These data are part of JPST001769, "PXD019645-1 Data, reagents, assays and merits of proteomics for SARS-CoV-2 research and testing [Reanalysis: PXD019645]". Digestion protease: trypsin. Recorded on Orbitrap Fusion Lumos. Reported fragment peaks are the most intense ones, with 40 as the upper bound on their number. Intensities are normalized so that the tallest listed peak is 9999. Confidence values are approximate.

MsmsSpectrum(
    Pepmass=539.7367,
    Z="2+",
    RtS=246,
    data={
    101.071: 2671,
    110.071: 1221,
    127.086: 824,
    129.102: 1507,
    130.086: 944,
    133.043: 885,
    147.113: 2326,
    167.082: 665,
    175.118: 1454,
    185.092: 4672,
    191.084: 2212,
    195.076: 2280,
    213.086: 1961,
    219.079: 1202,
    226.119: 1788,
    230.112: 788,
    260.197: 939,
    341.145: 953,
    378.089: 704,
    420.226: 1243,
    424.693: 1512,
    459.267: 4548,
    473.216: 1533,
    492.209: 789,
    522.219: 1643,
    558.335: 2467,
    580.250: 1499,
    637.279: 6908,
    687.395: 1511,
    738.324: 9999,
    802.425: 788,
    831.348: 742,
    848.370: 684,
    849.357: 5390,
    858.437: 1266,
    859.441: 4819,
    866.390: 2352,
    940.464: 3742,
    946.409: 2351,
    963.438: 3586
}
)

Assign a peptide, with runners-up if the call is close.
DPQTGC[Carbamidomethyl]C[Carbamidomethyl]LK (99%)

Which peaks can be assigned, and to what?
Imm-Q 101.071
y1-H2O 129.102
y1-NH3 130.086
Imm-C(cam) 133.043
y1 147.113
a2 185.092
b2-H2O 195.076
b2 213.086
internal PQ 226.119
internal QT 230.112
y2 260.197
b3 341.145
internal GC[Carbamidomethyl]C[Carbamidomethyl] 378.089
y3 420.226
y7-H2O^2 424.693
y8-H2O^2 473.216
y5 637.279
y6 738.324
y7-H2O 848.370
y7-NH3 849.357
y7 866.390
y8-NH3 946.409
y8 963.438

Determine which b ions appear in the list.
b2 and b3.

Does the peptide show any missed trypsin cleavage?
None present.

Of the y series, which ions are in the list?
y1, y2, y3, y5, y6, y7 and y8.